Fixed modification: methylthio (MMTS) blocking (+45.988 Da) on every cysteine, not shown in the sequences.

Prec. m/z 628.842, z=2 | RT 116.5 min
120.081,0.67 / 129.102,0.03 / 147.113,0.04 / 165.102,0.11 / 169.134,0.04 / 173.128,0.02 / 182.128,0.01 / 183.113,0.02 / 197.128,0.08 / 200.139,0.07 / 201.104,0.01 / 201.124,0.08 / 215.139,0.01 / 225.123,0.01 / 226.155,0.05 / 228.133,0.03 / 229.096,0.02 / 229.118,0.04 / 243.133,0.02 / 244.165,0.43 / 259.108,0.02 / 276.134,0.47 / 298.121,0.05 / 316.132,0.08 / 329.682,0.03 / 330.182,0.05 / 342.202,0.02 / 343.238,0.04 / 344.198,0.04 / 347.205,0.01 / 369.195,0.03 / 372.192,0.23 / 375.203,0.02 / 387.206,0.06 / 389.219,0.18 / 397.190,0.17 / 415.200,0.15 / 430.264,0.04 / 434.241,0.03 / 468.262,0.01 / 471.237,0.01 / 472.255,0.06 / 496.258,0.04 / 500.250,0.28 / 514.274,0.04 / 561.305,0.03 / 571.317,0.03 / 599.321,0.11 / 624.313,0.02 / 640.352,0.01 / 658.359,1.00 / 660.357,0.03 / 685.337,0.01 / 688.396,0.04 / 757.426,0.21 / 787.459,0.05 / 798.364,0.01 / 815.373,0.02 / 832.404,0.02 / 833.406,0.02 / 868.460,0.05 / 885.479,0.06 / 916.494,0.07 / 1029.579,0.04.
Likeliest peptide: [-17.0265]-QLFQVPMSVPK
Probability: 0.99
Chemical formula: C59H93N13O15S | Share of listed intensity explained: 79% | Bonds covered: 9 of 10 | Protein: Glutathione S-transferase kappa 1 (Gstk1, P24473) | Position in protein: 75-85 | Taxon: Rattus norvegicus | Neutral mass: 1255.669 Da | Order not fixed by the main ion series: Q1-L2
Ion assignments: 120.081 F immonium, 129.102 y1-H2O+, 147.113 y1+, 197.128 a2+, 200.139 int QV-CO, 225.123 b2+, 226.155 y2-H2O+, 228.133 int QV, 244.165 y2+, 276.134 int FQ, 298.121 int PMS-H2O, 316.132 int PMS, 329.682 y6++, 343.238 y3+, 344.198 a3+, 372.192 b3+, 375.203 int FQV, 389.219 int LFQ, 415.200 int VPMS, 430.264 y4+, 434.241 y8-H2O++, 472.255 a4+, 500.250 b4+, 561.305 y5+, 599.321 b5+, 640.352 y6-H2O+, 658.359 y6+, 757.426 y7+, 868.460 y8-NH3+, 885.479 y8+
Probably co-isolated: DLLEVADILEK [z=2] - 229.118 b2+, 342.202 b3+, 787.459 y7+, 916.494 y8+, 1029.579 y9+

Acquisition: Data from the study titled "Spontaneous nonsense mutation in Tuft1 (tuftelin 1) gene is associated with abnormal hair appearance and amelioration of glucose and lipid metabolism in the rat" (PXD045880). The biological material was derived from Rattus norvegicus. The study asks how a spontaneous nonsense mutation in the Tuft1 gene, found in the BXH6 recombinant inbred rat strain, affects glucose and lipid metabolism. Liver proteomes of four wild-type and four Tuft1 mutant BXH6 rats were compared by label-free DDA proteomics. Conditions of this sample: strain: BXH6 recombinant inbred; material: liver; genotype: wild type. enzyme=trypsin. The fragmentation method was HCD, and the measurements were made on Orbitrap Exploris 480.